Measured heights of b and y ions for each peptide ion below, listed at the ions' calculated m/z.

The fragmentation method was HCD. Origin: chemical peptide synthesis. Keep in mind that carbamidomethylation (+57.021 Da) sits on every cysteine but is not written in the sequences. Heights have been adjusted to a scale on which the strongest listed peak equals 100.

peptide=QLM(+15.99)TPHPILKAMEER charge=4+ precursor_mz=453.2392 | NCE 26
175.119	10.5 y1
242.150	3.5 b2
304.162	15.8 y2
318.145	8.8 y5++
362.871	56.2 y9+++
382.192	5.3 y6++
408.557	50.9 y10+++
438.734	8.8 y7++
440.908	35.1 y11+++
459.918	7.0 b12+++
474.590	47.4 y12+++
495.276	3.5 y8++
523.602	26.3 y13+++
524.286	14.0 b9++
543.802	100.0 y9++
564.245	22.8 y4
588.334	12.3 b10++
612.332	21.1 y10++
623.852	15.8 b11++
635.282	22.8 y5
660.858	22.8 y11++
711.382	3.5 y12++
763.377	10.5 y6
876.461	7.0 y7
1086.598	3.5 y9

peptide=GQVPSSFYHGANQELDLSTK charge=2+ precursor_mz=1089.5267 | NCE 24
186.087	16.7 b2
285.156	5.6 b3
335.193	16.7 y3
448.277	11.1 y4
563.304	5.6 y5
676.388	5.6 y6
947.453	100.0 y17++
996.987	22.2 y18++
1003.463	11.1 b9
1175.590	16.7 y11
1312.649	11.1 y12
1475.713	11.1 y13
1730.777	5.6 b16
1843.861	5.6 b17
1893.898	11.1 y17

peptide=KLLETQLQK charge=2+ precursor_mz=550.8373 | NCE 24
147.113	21.4 y1
242.186	22.5 b2
275.171	9.0 y2
355.270	7.9 b3
388.255	5.6 y3
413.755	2.2 b7++
484.313	10.1 b4
486.790	3.4 y8++
516.314	4.5 y4
585.361	4.5 b5
617.362	21.4 y5
713.419	11.2 b6
746.404	32.6 y6
826.503	18.0 b7
859.488	100.0 y7
954.562	23.6 b8
972.572	88.8 y8

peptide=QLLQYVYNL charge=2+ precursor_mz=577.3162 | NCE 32
132.102	96.8 y1
242.150	83.9 b2
246.145	83.9 y2
355.234	58.1 b3
483.293	87.1 b4
646.356	100.0 b5
745.424	77.4 b6

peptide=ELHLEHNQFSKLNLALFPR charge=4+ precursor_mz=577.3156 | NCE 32
175.119	11.0 y1
210.124	2.0 y3++
243.134	2.0 b2
266.666	2.0 y4++
272.172	21.0 y2
380.193	24.0 b3
419.240	49.0 y3
437.214	8.0 b7++
493.277	3.0 b4
501.244	9.0 b8++
532.324	100.0 y4
536.337	4.0 y9++
562.314	9.0 y14+++
574.778	2.0 b9++
579.853	7.0 y10++
592.313	4.0 b15+++
603.361	91.0 y5
605.328	2.0 y15+++
618.294	6.0 b10++
622.320	8.0 b5
643.023	10.0 y16+++
653.388	15.0 y11++
682.341	2.0 b11++
688.709	21.0 y17+++
711.381	2.0 b18+++
716.445	27.0 y6
717.417	9.0 y12++
738.883	8.0 b12++
759.378	9.0 b6
774.438	10.0 y13++
795.905	3.0 b13++
830.488	27.0 y7
842.968	2.0 y14++
873.421	3.0 b7
887.965	2.0 b15++
907.489	6.0 y15++
943.572	13.0 y8
964.031	2.0 y16++
1001.480	2.0 b8
1071.667	3.0 y9
1148.548	2.0 b9
1158.699	3.0 y10
1305.768	3.0 y11

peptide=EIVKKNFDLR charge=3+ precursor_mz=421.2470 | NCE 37
175.119	20.0 y1
288.203	100.0 y2
396.722	4.0 y6++
403.230	16.0 y3
460.769	9.0 y7++
510.303	2.0 y8++
550.298	14.0 y4
664.341	32.0 y5
792.436	35.0 y6
920.531	4.0 y7

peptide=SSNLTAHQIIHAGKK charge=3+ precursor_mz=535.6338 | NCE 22
147.113	6.0 y1
175.071	20.0 b2
270.666	4.0 y5++
289.114	15.0 b3
327.208	1.0 y6++
402.198	11.0 b4
403.266	5.0 y4
420.204	1.0 b8++
447.780	2.0 y8++
476.746	4.0 b9++
503.246	5.0 b5
516.309	13.0 y9++
540.325	8.0 y5
551.828	28.0 y10++
574.283	2.0 b6
601.817	6.0 b11++
602.352	100.0 y11++
637.336	3.0 b12++
653.409	6.0 y6
658.893	43.0 y12++
711.342	1.0 b7
715.915	96.0 y13++
729.894	22.0 b14++
759.431	13.0 y14++
839.401	1.0 b8
952.485	3.0 b9
1065.569	2.0 b10

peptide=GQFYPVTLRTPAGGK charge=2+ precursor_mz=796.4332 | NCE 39
147.113	5.0 y1
186.087	100.0 b2
204.134	4.0 y2
261.156	7.0 y3
332.193	3.0 y4
333.156	25.0 b3
429.246	11.0 y5
530.293	5.0 y6
548.827	7.0 y11++
630.359	1.0 y12++
686.394	5.0 y7
799.478	4.0 y8
900.526	15.0 y9
999.595	8.0 y10
1096.647	50.0 y11
1259.711	7.0 y12
1406.779	1.0 y13

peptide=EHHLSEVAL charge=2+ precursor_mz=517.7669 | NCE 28
132.102	73.0 y1
203.139	96.0 y2
267.109	5.0 b2
302.207	4.0 y3
302.646	2.0 b5++
367.167	38.0 b6++
404.168	21.0 b3
416.701	100.0 b7++
452.220	67.0 b8++
517.252	20.0 b4
604.284	11.0 b5
733.326	83.0 b6
768.425	2.0 y7
832.395	88.0 b7
903.432	46.0 b8

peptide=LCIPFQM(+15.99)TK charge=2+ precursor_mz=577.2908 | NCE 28
274.122	74.0 b2
384.191	8.0 y6++
387.206	10.0 b3
395.196	2.0 y3
440.733	3.0 y7++
520.749	1.0 y8++
523.254	3.0 y4
670.323	4.0 y5
767.376	100.0 y6
880.460	26.0 y7
1040.490	3.0 y8

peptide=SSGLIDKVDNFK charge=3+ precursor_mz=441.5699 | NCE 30
147.113	30.0 y1
175.071	48.0 b2
232.093	9.0 b3
294.181	14.0 y2
311.663	3.0 y5++
345.177	5.0 b4
375.711	18.0 y6++
408.224	28.0 y3
433.224	32.0 y7++
489.766	70.0 y8++
523.251	31.0 y4
546.308	24.0 y9++
574.819	100.0 y10++
618.335	63.0 y11++
622.320	48.0 y5
750.414	32.0 y6
865.441	79.0 y7
978.525	28.0 y8

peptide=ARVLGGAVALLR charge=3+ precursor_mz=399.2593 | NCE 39
175.119	43.0 y1
228.146	9.0 b2
288.203	25.0 y2
327.214	4.0 b3
401.287	39.0 y3
440.298	2.0 b4
472.324	100.0 y4
497.319	4.0 b5
554.341	46.0 b6
571.393	16.0 y5
625.378	55.0 b7
642.430	1.0 y6
724.446	6.0 b8
756.473	2.0 y8
795.484	1.0 b9

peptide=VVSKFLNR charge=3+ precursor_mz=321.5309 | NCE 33
175.119	33.0 y1
199.144	2.0 b2
289.162	11.0 y2
339.208	5.0 y5++
382.724	4.0 y6++
402.246	31.0 y3
549.314	100.0 y4
677.409	13.0 y5
764.441	17.0 y6